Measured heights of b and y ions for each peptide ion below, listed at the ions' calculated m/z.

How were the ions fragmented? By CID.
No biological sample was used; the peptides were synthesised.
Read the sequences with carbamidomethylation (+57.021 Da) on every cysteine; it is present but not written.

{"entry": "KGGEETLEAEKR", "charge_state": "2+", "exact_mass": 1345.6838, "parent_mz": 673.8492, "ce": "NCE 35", "msms": [[609.802,100.0,"y11^2+"],[303.214,92.0,"y2"],[1044.484,81.0,"b10"],[1218.596,56.0,"y11"],[846.468,55.0,"y7"],[503.294,44.0,"y4"],[632.336,41.0,"y5"],[1172.579,37.0,"b11"],[975.511,34.0,"y8"],[745.420,27.0,"y6"],[581.291,22.0,"y10^2+"],[844.405,22.0,"b8"],[552.780,15.0,"y9^2+"],[1161.575,15.0,"y10"],[501.230,10.0,"b5"],[602.278,10.0,"b6"],[715.362,10.0,"b7"],[372.188,9.0,"b4"],[432.257,9.0,"y3"],[915.442,9.0,"b9"],[1104.553,8.0,"y9"],[373.214,5.0,"y6^2+"],[488.259,5.0,"y8^2+"],[243.145,2.0,"b3"],[423.738,2.0,"y7^2+"],[422.706,1.0,"b8^2+"],[458.225,1.0,"b9^2+"]]}

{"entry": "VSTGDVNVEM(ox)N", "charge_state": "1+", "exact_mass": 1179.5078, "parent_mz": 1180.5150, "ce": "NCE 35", "msms": [[622.250,100.0,"y5"],[994.415,95.0,"y9"],[772.384,83.0,"b8"],[1048.462,83.0,"b10"],[901.426,40.0,"b9"],[893.367,31.0,"y8"],[721.319,22.0,"y6"],[673.315,21.0,"b7"]]}

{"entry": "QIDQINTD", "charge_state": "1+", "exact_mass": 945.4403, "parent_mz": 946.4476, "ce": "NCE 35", "msms": [[598.320,100.0,"b5"],[813.410,80.4,"b7"],[712.362,60.9,"b6"],[485.235,30.4,"b4"],[705.305,28.3,"y6"],[357.177,23.9,"b3"],[590.278,15.2,"y5"],[462.219,8.7,"y4"],[818.389,4.3,"y7"],[349.135,2.2,"y3"]]}

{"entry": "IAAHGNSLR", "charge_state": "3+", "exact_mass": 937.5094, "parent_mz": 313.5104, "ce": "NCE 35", "msms": [[413.220,100.0,"y8^2+"],[377.701,69.0,"y7^2+"],[185.128,9.0,"b2"],[342.183,9.0,"y6^2+"],[256.166,4.0,"b3"],[546.299,4.0,"y5"],[375.235,2.0,"y3"],[175.119,1.0,"y1"],[197.116,1.0,"b4^2+"],[288.203,1.0,"y2"]]}

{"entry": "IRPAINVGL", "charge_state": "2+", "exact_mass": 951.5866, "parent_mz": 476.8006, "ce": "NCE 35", "msms": [[411.253,100.0,"b8^2+"],[764.478,62.0,"b7"],[382.742,60.0,"b7^2+"],[683.409,44.0,"y7"],[665.409,37.0,"b6"],[551.366,28.0,"b5"],[270.192,27.0,"b2"],[189.123,26.0,"y2"],[402.235,23.0,"y4"],[821.499,22.0,"b8"],[288.192,12.0,"y3"],[333.208,6.0,"b6^2+"],[438.282,4.0,"b4"],[420.259,2.0,"y8^2+"],[515.319,2.0,"y5"]]}

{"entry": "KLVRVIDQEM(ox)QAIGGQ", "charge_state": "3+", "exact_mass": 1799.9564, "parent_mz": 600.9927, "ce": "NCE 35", "msms": [[770.929,100.0,"b13^2+"],[827.951,33.0,"b15^2+"],[799.440,23.0,"b14^2+"],[714.387,21.0,"b12^2+"],[261.119,9.0,"y3"],[374.203,4.0,"y4"],[678.869,4.0,"b11^2+"],[476.801,2.0,"b8^2+"],[204.098,1.0,"y2"],[355.258,1.0,"b6^2+"],[445.241,1.0,"y5"]]}

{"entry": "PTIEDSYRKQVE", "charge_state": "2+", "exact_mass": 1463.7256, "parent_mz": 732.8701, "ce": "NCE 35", "msms": [[609.809,100.0,"b10^2+"],[659.383,99.0,"y5"],[633.820,55.0,"y10^2+"],[684.344,45.0,"y11^2+"],[909.479,45.0,"y7"],[556.261,29.0,"b5"],[1024.506,28.0,"y8"],[1153.548,28.0,"y9"],[1090.553,21.0,"b9"],[962.458,14.0,"b8"],[822.447,12.0,"y6"],[441.234,11.0,"b4"],[545.780,11.0,"b9^2+"],[577.278,11.0,"y9^2+"],[503.282,9.0,"y4"],[1266.632,9.0,"y10"],[512.757,6.0,"y8^2+"],[312.192,5.0,"b3"],[455.243,5.0,"y7^2+"],[643.293,5.0,"b6"],[375.187,3.0,"y3"],[806.357,3.0,"b7"],[1218.611,3.0,"b10"],[1367.680,3.0,"y11"],[247.129,1.0,"y2"],[481.733,1.0,"b8^2+"]]}

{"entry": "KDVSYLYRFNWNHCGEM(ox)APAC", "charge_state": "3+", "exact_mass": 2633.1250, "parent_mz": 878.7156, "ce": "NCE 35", "msms": [[1144.504,100.0,"b18^2+"],[1228.549,57.0,"b20^2+"],[1253.522,34.0,"y20^2+"],[1196.009,21.0,"y19^2+"],[1108.986,19.0,"b17^2+"],[347.138,18.0,"y3"],[1146.475,14.0,"y18^2+"],[862.421,13.0,"b13^2+"],[1035.468,12.0,"b16^2+"],[942.436,9.0,"b14^2+"],[1021.427,9.0,"y16^2+"],[1102.959,7.0,"y17^2+"],[793.891,6.0,"b12^2+"],[964.885,6.0,"y15^2+"],[805.303,4.0,"y13^2+"],[1048.365,4.0,"y9"],[418.175,3.0,"y4"],[565.211,3.0,"y5"],[643.830,3.0,"b10^2+"],[694.253,3.0,"y6"],[706.377,3.0,"b6"],[736.870,3.0,"b11^2+"],[751.275,3.0,"y7"],[869.440,3.0,"b7"],[911.306,3.0,"y8"],[970.947,3.0,"b15^2+"],[674.747,2.0,"y11^2+"],[731.768,2.0,"y12^2+"],[1162.407,2.0,"y10"],[1172.610,2.0,"b9"],[343.198,1.0,"b3"],[586.809,1.0,"b9^2+"],[1025.542,1.0,"b8"],[1193.031,1.0,"b19^2+"],[1348.487,1.0,"y11"]]}

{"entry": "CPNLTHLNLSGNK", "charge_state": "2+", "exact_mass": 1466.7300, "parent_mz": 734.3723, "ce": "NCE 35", "msms": [[983.527,100.0,"y9"],[605.831,78.7,"y11^2+"],[882.479,66.0,"y8"],[632.336,46.8,"y6"],[654.357,40.4,"y12^2+"],[745.420,38.3,"y7"],[405.209,31.9,"y4"],[1063.535,29.8,"b9"],[1096.611,29.8,"y10"],[485.218,27.7,"b4"],[723.324,27.7,"b6"],[532.271,25.5,"b9^2+"],[836.408,23.4,"b7"],[518.293,21.3,"y5"],[661.320,21.3,"b12^2+"],[372.134,19.2,"b3"],[586.265,19.2,"b5"],[1210.654,17.0,"y11"],[318.177,12.8,"y3"],[950.451,12.8,"b8"],[475.729,10.6,"b8^2+"],[492.267,10.6,"y9^2+"],[548.809,10.6,"y10^2+"],[1207.589,10.6,"b11"],[373.214,8.5,"y7^2+"],[575.787,8.5,"b10^2+"],[1321.632,8.5,"b12"],[258.091,6.4,"b2"],[441.743,6.4,"y8^2+"],[362.166,4.3,"b6^2+"],[604.298,4.3,"b11^2+"],[1150.567,4.3,"b10"],[261.156,2.1,"y2"]]}

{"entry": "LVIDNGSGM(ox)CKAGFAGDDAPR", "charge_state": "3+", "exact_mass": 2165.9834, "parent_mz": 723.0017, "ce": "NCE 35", "msms": [[977.923,100.0,"y19^2+"],[921.381,41.0,"y18^2+"],[701.321,33.0,"y7"],[863.867,25.0,"y17^2+"],[630.284,23.0,"y6"],[806.846,19.0,"y16^2+"],[631.797,10.0,"b12^2+"],[769.361,10.0,"b15^2+"],[778.335,10.0,"y15^2+"],[905.411,10.0,"y9"],[699.367,9.0,"b7"],[706.308,9.0,"y13^2+"],[734.819,7.0,"y14^2+"],[912.898,7.0,"b18^2+"],[343.209,6.0,"y3"],[632.791,6.0,"y12^2+"],[660.308,5.0,"b13^2+"],[855.385,5.0,"b17^2+"],[458.236,4.0,"y4"],[552.775,4.0,"y11^2+"],[848.390,4.0,"y8"],[976.448,4.0,"y10"],[326.244,3.0,"b3"],[441.271,3.0,"b4"],[555.314,3.0,"b5"],[573.263,3.0,"y5"],[596.278,3.0,"b11^2+"],[756.389,3.0,"b8"],[797.871,3.0,"b16^2+"],[903.424,3.0,"b9"],[948.417,3.0,"b19^2+"],[213.160,2.0,"b2"],[272.172,2.0,"y2"],[424.698,2.0,"y8^2+"],[612.335,2.0,"b6"],[733.842,2.0,"b14^2+"],[1027.457,2.0,"y20^2+"],[1063.455,2.0,"b10"]]}

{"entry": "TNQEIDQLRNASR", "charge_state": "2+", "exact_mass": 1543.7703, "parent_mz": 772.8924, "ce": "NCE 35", "msms": [[422.741,100.0,"y7^2+"],[844.475,67.0,"y7"],[942.453,34.0,"b8"],[701.310,30.0,"b6"],[536.797,24.0,"y9^2+"],[665.347,23.0,"y11^2+"],[586.283,18.0,"b5"],[447.231,16.0,"y4"],[1370.666,14.0,"b12"],[473.199,11.0,"b4"],[1098.554,10.0,"b9"],[480.254,7.0,"y8^2+"],[601.318,6.0,"y10^2+"],[722.369,5.0,"y12^2+"],[1283.634,5.0,"b11"],[333.188,4.0,"y3"],[344.156,4.0,"b3"],[642.321,4.0,"b11^2+"],[716.416,4.0,"y6"],[959.502,4.0,"y8"],[1212.597,4.0,"b10"],[603.332,3.0,"y5"],[685.837,3.0,"b12^2+"],[262.151,2.0,"y2"],[829.369,2.0,"b7"],[606.802,1.0,"b10^2+"],[1072.586,1.0,"y9"]]}

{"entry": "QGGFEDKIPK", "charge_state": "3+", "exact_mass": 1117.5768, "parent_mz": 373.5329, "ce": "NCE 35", "msms": [[300.689,100.0,"y5^2+"],[365.211,50.0,"y6^2+"],[519.220,50.0,"b5"],[244.166,40.0,"y2"],[467.256,30.0,"y8^2+"],[357.250,20.0,"y3"],[438.745,20.0,"y7^2+"],[495.766,20.0,"y9^2+"],[243.109,10.0,"b3"]]}

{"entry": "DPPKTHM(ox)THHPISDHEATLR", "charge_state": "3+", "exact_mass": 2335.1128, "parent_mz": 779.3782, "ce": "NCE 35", "msms": [[726.389,100.0,"y6"],[748.359,100.0,"b13^2+"],[1138.585,100.0,"y10"],[1013.997,50.0,"y17^2+"]]}